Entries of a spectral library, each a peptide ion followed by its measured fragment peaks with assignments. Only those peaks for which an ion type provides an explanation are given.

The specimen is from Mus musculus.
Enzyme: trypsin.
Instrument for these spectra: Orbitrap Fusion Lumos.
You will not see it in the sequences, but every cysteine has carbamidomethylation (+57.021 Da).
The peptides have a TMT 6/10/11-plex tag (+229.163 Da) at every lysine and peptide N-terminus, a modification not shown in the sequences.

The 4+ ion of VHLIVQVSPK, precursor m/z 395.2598
185.165	4	IV-CO internal
187.108	2	VS internal
200.139	2	VQ-CO internal
213.160	2	IV internal
223.155	1	HL-CO internal
228.135	5	VQ internal
230.170	44	intact tag
233.653	13	b2++
237.168	20	y2++
251.151	2	HL internal
290.195	44	b3++
301.244	8	a1
329.239	20	b1
346.737	28	b4++
364.235	1	HLI internal
376.276	50	y1
438.303	6	a2
455.320	1	y2-H2O
460.300	1	b6++
466.298	100	b2
473.329	78	y2
551.387	8	a3
560.361	3	y3
579.382	79	b3
664.471	3	a4
692.466	30	b4
791.535	10	b5
P(correct): 99%

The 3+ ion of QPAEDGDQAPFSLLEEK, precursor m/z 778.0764
120.081	9	immonium F
141.103	4	PA-CO internal
169.097	7	PA internal
173.056	11	DG internal
173.129	5	SL-CO internal
201.124	5	SL internal
217.134	41	PF-CO internal
230.171	65	intact tag
235.108	5	FS internal
244.093	4	DQ internal
245.129	25	PF internal
288.083	8	DGD internal
298.140	6	PAE internal
314.150	52	PFS-H2O internal
330.234	17	a1
332.161	35	PFS internal
358.229	100	b1
376.276	65	y1
413.167	5	PAED internal
416.142	4	DGDQ internal
445.246	5	PFSL internal
487.309	5	y2-H2O
498.325	5	a3
505.319	50	y2
526.320	47	b3
585.216	12	PAEDGD internal
616.351	10	y3-H2O
627.369	5	a4
634.362	73	y3
655.362	44	b4
747.446	58	y4
770.389	35	b5
827.410	14	b6
860.529	19	y5
924.428	5	b7-H2O
942.437	62	b7
947.562	24	y6
1042.500	13	a8
1070.495	48	b8
1094.631	8	y7
1113.537	15	a9
1141.533	56	b9
1191.683	25	y8
P(correct): 99%

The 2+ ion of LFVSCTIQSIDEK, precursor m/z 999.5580
120.081	23	immonium F
133.043	2	immonium C(cam)
230.171	100	intact tag
315.260	18	a1
343.255	36	b1
376.277	15	y1
462.329	5	a2
487.309	4	y2-H2O
490.324	31	b2
505.320	20	y2
561.397	6	a3
589.392	13	b3
620.346	9	y3
676.424	7	b4
808.460	6	a5
820.463	7	y5
836.454	5	b5
909.508	4	a6
919.489	4	b6-H2O
931.497	3	y6-NH3
937.503	7	b6
948.521	4	y6
1050.589	3	b7
P(correct): 99%